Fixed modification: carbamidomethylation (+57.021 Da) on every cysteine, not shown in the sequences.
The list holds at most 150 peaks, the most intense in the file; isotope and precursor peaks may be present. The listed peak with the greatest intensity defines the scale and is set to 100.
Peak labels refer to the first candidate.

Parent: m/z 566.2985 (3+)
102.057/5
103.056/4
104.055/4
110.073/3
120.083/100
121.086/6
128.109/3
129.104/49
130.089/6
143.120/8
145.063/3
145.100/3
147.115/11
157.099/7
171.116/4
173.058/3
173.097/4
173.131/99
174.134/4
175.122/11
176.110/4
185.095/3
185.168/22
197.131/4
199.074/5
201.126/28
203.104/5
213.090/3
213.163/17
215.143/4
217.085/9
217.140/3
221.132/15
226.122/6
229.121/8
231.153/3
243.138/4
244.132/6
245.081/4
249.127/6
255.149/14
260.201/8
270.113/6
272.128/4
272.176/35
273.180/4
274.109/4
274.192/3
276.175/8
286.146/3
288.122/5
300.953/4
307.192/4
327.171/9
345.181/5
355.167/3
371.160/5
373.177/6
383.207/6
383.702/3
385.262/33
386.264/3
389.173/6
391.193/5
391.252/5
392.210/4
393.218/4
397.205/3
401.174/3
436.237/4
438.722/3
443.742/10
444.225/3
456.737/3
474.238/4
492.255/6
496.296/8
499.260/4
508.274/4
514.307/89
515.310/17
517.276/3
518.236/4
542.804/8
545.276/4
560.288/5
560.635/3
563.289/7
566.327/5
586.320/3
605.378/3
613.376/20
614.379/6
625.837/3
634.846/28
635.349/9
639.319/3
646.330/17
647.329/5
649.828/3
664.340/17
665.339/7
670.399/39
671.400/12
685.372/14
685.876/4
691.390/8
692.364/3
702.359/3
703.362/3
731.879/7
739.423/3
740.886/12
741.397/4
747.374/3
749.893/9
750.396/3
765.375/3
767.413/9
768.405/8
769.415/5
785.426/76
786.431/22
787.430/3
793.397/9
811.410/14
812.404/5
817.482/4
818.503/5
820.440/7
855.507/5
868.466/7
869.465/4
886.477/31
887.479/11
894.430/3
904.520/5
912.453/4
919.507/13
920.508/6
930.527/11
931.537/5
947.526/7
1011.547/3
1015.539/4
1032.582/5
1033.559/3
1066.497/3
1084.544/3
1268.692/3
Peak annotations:
y(1): 175.122
y(2): 272.176
y(3): 385.262
y(4): 514.307
y(5): 613.376
y(5)++: 307.192
y(6): 670.399
y(7): 785.426
y(8): 886.477
y(8)++: 443.742
y(9)++: 517.276
b(2): 276.175
b(4): 492.255
b(5): 563.289
b(6): 664.340
b(7): 811.410
b(8): 912.453
b(8)++: 456.737
y(2)-NH3: 255.149
y(4)-H2O: 496.296
y(7)-H2O: 767.413
y(7)-NH3: 768.405
y(8)-H2O: 868.466
y(9)-H2O: 1015.539
y(9)-H2O++: 508.274
y(13)-H2O++: 702.359
b(4)-H2O: 474.238
b(5)-H2O: 545.276
b(6)-H2O: 646.330
b(7)-H2O: 793.397
b(7)-H2O++: 397.205
b(10)-H2O: 1066.497
int(GV-CO): 129.104
int(N[+0.9840]G-CO): 145.063
int(TA-CO): 145.100
int(GV): 157.099
int(N[+0.9840]G): 173.058
int(TA): 173.097
int(DT-H2O): 199.074
int(VE-CO): 201.126
int(EI-CO): 215.143
int(DT): 217.085
int(TF-CO): 221.132
int(VE): 229.121
int(EI): 243.138
int(KD): 244.132
int(TF): 249.127
int(DTA-H2O): 270.113
int(N[+0.9840]GV): 272.128
int(TN[+0.9840]G): 274.109
int(GVE): 286.146
int(DTA): 288.122
int(KDT-H2O): 327.171
int(KDT): 345.181
int(TN[+0.9840]GV): 373.177
int(DTAT): 389.173
int(N[+0.9840]GVE): 401.174
Imm-E: 102.057
Imm-F: 120.083
Imm-F isotope: 121.086
y(2) isotope: 273.180
y(3) isotope: 386.264
y(4) isotope: 515.310
y(5) isotope: 614.379
b(6)-H2O isotope: 647.329
b(6) isotope: 665.339
y(6) isotope: 671.400
y(7)-NH3 isotope: 769.415
y(7) isotope: 786.431
y(7) 2nd isotope: 787.430
y(8)-H2O isotope: 869.465
y(8) isotope: 887.479
Assignment: FKDTATFTN[+0.9840]GVEIPR
Confidence: very strong
Modifications: deamidation on N9 | Share of listed intensity explained: 64% | Backbone bonds with an ion: 12 of 14 | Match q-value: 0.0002 | Order taken from the database: F1-K2, D3-T4

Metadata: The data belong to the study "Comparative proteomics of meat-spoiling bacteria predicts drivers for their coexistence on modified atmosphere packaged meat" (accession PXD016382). Experimental condition: material: bacterial cells; medium: meat simulation medium; time: exponential growth phase. Protein cleavage by trypsin. Mass spectrometer Q Exactive HF-X, fragmentation HCD.